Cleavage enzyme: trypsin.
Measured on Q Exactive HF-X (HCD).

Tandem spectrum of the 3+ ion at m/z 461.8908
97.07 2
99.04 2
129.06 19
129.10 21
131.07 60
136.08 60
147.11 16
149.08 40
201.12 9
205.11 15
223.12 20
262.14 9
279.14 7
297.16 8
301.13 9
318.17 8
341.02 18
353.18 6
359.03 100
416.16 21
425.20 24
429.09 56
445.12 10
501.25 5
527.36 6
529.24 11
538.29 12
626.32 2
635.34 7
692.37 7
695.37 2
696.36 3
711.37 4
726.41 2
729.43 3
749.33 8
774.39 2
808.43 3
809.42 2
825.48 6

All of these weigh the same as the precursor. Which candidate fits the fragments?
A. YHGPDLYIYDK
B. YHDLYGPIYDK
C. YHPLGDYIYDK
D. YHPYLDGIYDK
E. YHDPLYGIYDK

YHDLYGPIYDK (B). Matching the b and y ions to the spectrum gives 5 for A, 11 for B, 5 for C, 5 for D and 6 for E.

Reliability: 99%
Peak annotations:
| m/z | ion |
|---|---|
| 147.11 | y(1) |
| 262.14 | y(2) |
| 425.20 | y(3) |
| 538.29 | y(4) |
| 635.34 | y(5) |
| 318.17 | y(5)++ |
| 692.37 | y(6) |
| 301.13 | b(2) |
| 416.16 | b(3) |
| 529.24 | b(4) |
| 749.33 | b(6) |
| 129.10 | y(1)-H2O |
| 501.25 | a(4) |
| 136.08 | Imm-Y |